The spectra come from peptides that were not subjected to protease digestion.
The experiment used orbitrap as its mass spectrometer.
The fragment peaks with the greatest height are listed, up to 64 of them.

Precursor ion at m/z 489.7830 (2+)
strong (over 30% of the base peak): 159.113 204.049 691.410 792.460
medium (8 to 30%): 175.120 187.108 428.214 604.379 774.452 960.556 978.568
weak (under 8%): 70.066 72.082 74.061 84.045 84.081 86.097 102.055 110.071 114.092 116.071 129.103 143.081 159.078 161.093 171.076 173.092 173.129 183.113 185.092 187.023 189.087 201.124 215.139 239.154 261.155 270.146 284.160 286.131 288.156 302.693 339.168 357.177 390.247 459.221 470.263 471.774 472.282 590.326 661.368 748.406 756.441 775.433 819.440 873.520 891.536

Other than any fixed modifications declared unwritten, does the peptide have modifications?
The answer is no.

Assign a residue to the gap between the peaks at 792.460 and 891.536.
It works out to 99.076, which fits valine (V) (residue mass 99.068).

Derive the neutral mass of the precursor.
977.551 Da, the result of (m/z minus 1.00728) times 2.

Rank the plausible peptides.
1. SVTSLTSKR | 99%

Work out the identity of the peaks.
Imm-V 72.082; Imm-T 74.061; Imm-K-NH3 84.081; Imm-L/I 86.097; a2+ 159.113; internal TS-CO 161.093; internal TS-H2O 171.076; internal VT-CO 173.129; y1+ 175.120; internal VT-H2O 183.113; b2+ 187.108; internal TS 189.087; internal VT 201.124; internal LT 215.139; b3-H2O+ 270.146; b3+ 288.156; y5++ 302.693; b4-H2O+ 357.177; y3+ 390.247; b5-H2O+ 470.263; y5+ 604.379; y6+ 691.410; y7-H2O+ 774.452; y7-NH3+ 775.433; y7+ 792.460; y8-H2O+ 873.520; y8+ 891.536

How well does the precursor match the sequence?
The calculated m/z comes out at 489.7826, for an error of +0.9 ppm.